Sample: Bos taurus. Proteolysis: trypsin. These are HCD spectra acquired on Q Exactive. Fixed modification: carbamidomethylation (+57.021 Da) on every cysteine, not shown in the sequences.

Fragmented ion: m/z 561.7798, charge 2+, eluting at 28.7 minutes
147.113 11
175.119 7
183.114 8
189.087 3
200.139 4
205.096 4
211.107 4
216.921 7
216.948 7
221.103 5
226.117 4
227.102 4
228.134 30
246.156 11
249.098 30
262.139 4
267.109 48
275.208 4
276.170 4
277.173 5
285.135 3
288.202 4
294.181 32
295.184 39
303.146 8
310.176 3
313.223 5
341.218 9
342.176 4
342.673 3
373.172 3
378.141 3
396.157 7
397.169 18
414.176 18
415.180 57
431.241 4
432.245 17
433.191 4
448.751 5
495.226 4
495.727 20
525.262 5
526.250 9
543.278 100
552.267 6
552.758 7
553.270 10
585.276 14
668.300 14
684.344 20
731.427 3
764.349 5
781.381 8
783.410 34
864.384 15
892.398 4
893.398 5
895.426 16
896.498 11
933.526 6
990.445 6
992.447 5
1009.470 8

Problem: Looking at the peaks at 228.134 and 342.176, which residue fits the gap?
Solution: The step is 114.042; asparagine (N) has residue mass 114.043 and matches it.

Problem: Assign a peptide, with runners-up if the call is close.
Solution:
1. INNIDNTYR (secure, 99%)

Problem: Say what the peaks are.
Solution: 175.12 [y1], 200.14 [a2], 211.11 [b2-NH3], 228.13 [b2], 342.18 [b3], 553.27 [y4], 668.30 [y5], 764.35 [y6-NH3], 781.38 [y6], 895.43 [y7], 992.45 [y8-NH3], 1009.47 [y8]
Another precursor seems to contribute: GAVIVVSHDAR (2+), giving 246.16 [y2], 341.22 [b4], 585.28 [y5], 684.34 [y6], 783.41 [y7], 896.50 [y8]